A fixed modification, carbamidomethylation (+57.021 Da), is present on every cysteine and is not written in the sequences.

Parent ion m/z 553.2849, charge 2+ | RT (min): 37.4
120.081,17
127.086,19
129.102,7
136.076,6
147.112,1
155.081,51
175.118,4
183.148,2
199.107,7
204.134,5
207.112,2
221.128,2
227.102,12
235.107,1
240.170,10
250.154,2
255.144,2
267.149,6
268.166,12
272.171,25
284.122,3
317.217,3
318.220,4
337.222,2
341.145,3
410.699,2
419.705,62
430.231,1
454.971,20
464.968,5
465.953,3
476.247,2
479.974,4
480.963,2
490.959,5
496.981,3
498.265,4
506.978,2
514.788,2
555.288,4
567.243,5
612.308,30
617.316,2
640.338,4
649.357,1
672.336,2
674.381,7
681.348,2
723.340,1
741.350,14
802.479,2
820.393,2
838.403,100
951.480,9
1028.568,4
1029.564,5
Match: GPLPEGGPEPR
Confidence: very high, 99%
PTMs: none
Elemental formula: C48H76N14O16
Calculated monoisotopic mass: 1104.5564 Da
Precursor error: -1.0 ppm
Bonds covered: 8 of 10
Protein's organism: Homo sapiens
Residues the ladder does not order: G1-P2, P8-E9
Fragment matches: 127.086 (a2), 155.081 (b2), 175.118 (y1), 199.107 (int(PE-CO)), 227.102 (int(PE)), 240.170 (a3), 250.154 (b3-H2O), 255.144 (y2-NH3), 268.166 (b3), 272.171 (y2), 284.122 (int(PEG)), 341.145 (int(PEGG)), 410.699 (y8-H2O 2+), 419.705 (y8 2+), 476.247 (y9 2+), 498.265 (y4), 555.288 (y5), 567.243 (int(PEGGPE)), 612.308 (y6), 723.340 (y7-H2O), 741.350 (y7), 820.393 (y8-H2O), 838.403 (y8), 951.480 (y9)

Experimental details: Species of origin: Homo sapiens. Dissociation method: HCD.